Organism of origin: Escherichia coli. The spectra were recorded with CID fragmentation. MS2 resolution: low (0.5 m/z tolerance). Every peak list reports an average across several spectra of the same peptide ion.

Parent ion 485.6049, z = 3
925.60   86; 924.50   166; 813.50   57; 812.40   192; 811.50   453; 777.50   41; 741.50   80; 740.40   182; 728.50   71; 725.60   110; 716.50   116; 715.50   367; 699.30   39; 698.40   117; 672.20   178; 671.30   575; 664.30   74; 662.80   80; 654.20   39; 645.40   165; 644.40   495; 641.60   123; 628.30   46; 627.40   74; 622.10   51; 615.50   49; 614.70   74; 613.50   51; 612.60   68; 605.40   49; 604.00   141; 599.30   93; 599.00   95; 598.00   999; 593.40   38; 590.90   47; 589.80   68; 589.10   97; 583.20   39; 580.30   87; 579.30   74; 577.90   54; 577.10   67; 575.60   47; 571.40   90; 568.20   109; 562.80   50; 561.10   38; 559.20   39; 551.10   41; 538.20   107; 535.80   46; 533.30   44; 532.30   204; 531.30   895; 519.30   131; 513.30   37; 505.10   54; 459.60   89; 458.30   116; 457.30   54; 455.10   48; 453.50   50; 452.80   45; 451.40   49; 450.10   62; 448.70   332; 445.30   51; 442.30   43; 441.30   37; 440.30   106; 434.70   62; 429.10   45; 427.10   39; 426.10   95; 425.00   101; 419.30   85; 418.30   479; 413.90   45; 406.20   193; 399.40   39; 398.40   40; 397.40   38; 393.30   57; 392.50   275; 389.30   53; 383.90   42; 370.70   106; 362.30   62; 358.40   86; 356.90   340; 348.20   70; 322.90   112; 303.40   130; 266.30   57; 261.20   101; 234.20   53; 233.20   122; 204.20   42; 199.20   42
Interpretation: IFNHEVALIDVGK, 0.99
Matched intensity: 54% | Protein: H(+)/Cl(-) exchange transporter ClcA (clcA, P37019) | Protein positions: 231-243 | Species: Escherichia coli | Residues the ladder does not order: N3-V6, G12-K13
Explained peaks: [(204.20, "y2"), (303.40, "y3"), (418.30, "y4"), (531.30, "y5"), (644.40, "y6"), (322.90, "y6^2"), (715.50, "y7"), (358.40, "y7^2"), (598.00, "y11^2"), (671.30, "y12^2"), (261.20, "b2"), (740.40, "b6"), (370.70, "b6^2"), (811.50, "b7"), (406.20, "b7^2"), (924.50, "b8"), (519.30, "b9^2"), (233.20, "a2"), (419.30, "y4+i"), (532.30, "y5+i"), (645.40, "y6+i"), (716.50, "y7+i"), (741.50, "b6+i"), (812.40, "b7+i"), (925.60, "b8+i")]